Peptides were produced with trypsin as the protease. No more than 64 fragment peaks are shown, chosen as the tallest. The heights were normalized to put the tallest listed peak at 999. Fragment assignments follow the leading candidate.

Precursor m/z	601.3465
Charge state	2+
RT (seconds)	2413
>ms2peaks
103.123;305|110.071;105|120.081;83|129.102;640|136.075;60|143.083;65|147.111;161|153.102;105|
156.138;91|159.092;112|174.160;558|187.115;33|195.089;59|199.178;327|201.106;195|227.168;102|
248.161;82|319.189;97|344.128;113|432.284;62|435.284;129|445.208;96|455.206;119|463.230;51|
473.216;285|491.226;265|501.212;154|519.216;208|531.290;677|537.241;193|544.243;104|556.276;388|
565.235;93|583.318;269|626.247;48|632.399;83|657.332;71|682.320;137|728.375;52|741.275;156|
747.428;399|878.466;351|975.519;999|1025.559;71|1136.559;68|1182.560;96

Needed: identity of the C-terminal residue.
Lysine, i.e. K.

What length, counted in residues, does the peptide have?
11 residues.

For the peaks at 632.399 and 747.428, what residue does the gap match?
The gap comes to 115.029. The residue that fits is aspartate (D), residue mass 115.027.

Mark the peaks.
129.102: y1-H2O, 147.111: y1, 248.161: y2, 344.128: int(PMD), 432.284: y4, 544.243: int(PMDTV), 632.399: y6, 657.332: int(PMDTVI), 747.428: y7, 878.466: y8, 975.519: y9

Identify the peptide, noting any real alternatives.
#1 ILPMDTVIATK (prob. 99%)

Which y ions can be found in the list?
y1, y2, y4, y6, y7, y8 and y9.